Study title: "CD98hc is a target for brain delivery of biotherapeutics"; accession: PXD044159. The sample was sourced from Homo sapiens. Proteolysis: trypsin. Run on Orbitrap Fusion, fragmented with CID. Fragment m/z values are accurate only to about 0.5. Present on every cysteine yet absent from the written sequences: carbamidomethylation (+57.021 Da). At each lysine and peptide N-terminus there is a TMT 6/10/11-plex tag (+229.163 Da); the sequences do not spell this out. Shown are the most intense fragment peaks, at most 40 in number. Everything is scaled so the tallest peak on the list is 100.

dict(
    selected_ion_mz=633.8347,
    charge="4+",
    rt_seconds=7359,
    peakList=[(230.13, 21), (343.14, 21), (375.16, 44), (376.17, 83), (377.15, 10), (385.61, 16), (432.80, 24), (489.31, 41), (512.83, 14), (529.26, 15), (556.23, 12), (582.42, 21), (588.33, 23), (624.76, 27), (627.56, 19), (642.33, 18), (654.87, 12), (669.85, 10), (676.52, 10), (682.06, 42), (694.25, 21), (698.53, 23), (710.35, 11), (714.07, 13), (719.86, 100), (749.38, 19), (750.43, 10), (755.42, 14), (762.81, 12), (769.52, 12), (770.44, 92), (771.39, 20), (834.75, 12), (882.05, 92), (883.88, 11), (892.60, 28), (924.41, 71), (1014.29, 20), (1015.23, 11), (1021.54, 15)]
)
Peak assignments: 376.17 (y1 +K), 489.31 (y2 +I), 749.38 (y4 +PY), 375.16 (y4²⁺), 432.80 (y5²⁺ +D), 512.83 (y6²⁺ +C), 654.87 (y9²⁺ +NGL), 769.52 (y11²⁺ +DN), 882.05 (y13²⁺ +PQ), 529.26 (b3 +GLE), 642.33 (b4 +L), 770.44 (b5 +Q), 669.85 (b10²⁺), 698.53 (b11²⁺ +G), 834.75 (b13²⁺ +LC), 892.60 (b14²⁺ +D), 377.15 (y1 iso1), 750.43 (y4 iso1), 771.39 (b5 iso1)
Candidate peptides:
#1 GLELQPQDNNGLCDPYIK - 0.99
PTMs: only the fixed ones
Mass error: +0.0 ppm
Bond coverage: 12 of 17
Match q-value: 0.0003
From protein: Myoferlin (MYOF, Q9NZM1)
Protein positions: 1562-1579
Organism: Homo sapiens